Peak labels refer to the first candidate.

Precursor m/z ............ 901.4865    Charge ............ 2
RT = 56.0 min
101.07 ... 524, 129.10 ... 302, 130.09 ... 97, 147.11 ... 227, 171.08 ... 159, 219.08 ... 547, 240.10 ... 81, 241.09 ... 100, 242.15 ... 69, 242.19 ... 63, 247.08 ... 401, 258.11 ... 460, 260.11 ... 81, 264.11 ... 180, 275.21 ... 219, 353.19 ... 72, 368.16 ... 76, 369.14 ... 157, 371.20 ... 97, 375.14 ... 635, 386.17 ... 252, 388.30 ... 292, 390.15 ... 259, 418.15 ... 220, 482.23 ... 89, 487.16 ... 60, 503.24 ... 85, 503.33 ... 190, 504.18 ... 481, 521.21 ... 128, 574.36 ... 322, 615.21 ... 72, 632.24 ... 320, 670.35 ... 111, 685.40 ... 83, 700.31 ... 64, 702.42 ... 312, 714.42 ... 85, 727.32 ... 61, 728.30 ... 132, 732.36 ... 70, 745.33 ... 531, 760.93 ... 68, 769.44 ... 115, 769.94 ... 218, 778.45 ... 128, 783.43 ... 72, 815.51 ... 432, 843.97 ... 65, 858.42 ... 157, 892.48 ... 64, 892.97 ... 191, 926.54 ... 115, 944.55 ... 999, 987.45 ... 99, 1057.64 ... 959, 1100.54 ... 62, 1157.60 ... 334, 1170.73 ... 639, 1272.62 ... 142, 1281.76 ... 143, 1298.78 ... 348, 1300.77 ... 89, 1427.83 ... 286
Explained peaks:
* 101.07 = Imm-Q
* 129.10 = y1-H2O
* 130.09 = y1-NH3
* 147.11 = y1
* 219.08 = a2
* 240.10 = int(QE-H2O)
* 242.15 = int(QL)
* 242.19 = int(LK)
* 247.08 = b2
* 258.11 = int(QE)
* 260.11 = int(MQ)
* 275.21 = y2
* 353.19 = int(EQL-H2O)
* 368.16 = int(QEQ-H2O)
* 371.20 = int(EQL)
* 375.14 = b3
* 386.17 = int(QEQ)
* 388.30 = y3
* 487.16 = b4-NH3
* 503.33 = y4
* 504.18 = b4
* 574.36 = y5
* 615.21 = b5-NH3
* 632.24 = b5
* 685.40 = y6-NH3
* 702.42 = y6
* 714.42 = y12^2
* 727.32 = b6-H2O
* 728.30 = b6-NH3
* 745.33 = b6
* 769.44 = y13-H2O^2
* 769.94 = y13-NH3^2
* 778.45 = y13^2
* 815.51 = y7
* 843.97 = y14^2
* 858.42 = b7
* 892.48 = parent-H2O^2
* 892.97 = parent-NH3^2
* 926.54 = y8-H2O
* 944.55 = y8
* 987.45 = b8
* 1057.64 = y9
* 1100.54 = b9
* 1170.73 = y10
* 1281.76 = y11-NH3
* 1298.78 = y11
* 1427.83 = y12
Best hit: DMQEQLIELQADLKK (0.99)
Mods: none | Chemical formula: C77H132N20O27S | Monoisotopic mass: 1800.9292 Da | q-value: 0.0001 | Protein's organism: Brochothrix thermosphacta

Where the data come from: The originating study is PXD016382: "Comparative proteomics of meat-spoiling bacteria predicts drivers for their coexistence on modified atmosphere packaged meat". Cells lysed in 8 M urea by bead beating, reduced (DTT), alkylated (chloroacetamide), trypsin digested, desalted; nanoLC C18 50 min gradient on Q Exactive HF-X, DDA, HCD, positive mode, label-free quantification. Sample details: material: bacterial cells; medium: meat simulation medium; time: exponential growth phase. Digestion of the proteins employed trypsin. For these measurements the instrument was Q Exactive HF-X and fragmentation was done by HCD.